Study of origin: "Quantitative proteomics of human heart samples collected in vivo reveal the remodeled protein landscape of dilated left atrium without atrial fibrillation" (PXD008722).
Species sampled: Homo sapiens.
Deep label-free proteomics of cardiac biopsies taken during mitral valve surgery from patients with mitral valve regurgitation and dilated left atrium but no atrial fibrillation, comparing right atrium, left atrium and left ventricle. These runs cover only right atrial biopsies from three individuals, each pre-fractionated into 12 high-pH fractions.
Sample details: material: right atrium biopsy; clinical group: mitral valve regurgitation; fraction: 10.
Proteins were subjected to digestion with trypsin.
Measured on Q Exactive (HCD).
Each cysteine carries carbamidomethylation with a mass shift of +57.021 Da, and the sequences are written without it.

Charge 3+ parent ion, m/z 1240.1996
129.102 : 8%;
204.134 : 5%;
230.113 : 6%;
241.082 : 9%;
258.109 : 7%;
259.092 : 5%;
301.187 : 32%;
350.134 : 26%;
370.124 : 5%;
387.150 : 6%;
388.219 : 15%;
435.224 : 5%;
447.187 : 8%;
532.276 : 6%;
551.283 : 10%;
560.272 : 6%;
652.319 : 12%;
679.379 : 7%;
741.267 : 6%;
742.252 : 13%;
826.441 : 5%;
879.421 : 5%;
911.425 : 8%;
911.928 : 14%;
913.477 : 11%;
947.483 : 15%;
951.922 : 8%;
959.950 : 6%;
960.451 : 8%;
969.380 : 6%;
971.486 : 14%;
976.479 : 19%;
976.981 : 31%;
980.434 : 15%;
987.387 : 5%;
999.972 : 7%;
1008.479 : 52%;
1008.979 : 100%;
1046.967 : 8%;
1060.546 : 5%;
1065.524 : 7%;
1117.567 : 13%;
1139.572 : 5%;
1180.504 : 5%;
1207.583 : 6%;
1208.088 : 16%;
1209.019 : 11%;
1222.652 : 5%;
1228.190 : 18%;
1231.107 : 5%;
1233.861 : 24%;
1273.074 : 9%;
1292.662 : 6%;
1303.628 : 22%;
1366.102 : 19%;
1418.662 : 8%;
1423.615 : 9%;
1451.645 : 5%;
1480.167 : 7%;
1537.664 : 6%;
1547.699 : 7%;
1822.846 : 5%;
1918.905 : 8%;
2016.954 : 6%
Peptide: QEEEQDLDGEKGPSSEGPEEEDGEGFSFKYSPGK selected as M+1 (99%)
PTMs: none
Chemical formula: C157H229N39O66
Calculated mass: 3716.5762 Da
Backbone bonds with an ion: 23 of 33
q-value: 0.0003
Taxon: Homo sapiens
Precursor neutral mass: 3717.577 Da (M+1 peak)
Order taken from the database: Q1-E2, E4-Q5, G9-E10, P13-E16, P18-E20, G23-E24, G33-K34
Labelled peaks: 301.187 [y3], 1233.861 [prec-H2O+++], 1303.628 [y12], 1366.102 [y26++], 980.434 [y18++], 388.219 [y4], 1117.567 [y10], 742.252 [b6-NH3], 652.319 [y12++], 1209.019 [y23++], 913.477 [y8], 551.283 [y5], 1423.615 [y27++], 241.082 [b2-NH3], 1273.074 [y24++], 1418.662 [y13], 951.922 [y17++], 129.102 [y1-H2O], 679.379 [y6], 1480.167 [y28++], 1547.699 [y14], 258.109 [b2], 969.380 [b8-H2O], 741.267 [b6-H2O], 230.113 [a2], 387.150 [b3], 1537.664 [y29++], 987.387 [b8], 370.124 [b3-NH3], 204.134 [y2], 826.441 [y7], 1180.504 [y22++], 1060.546 [y9], 259.092 [int(EE)]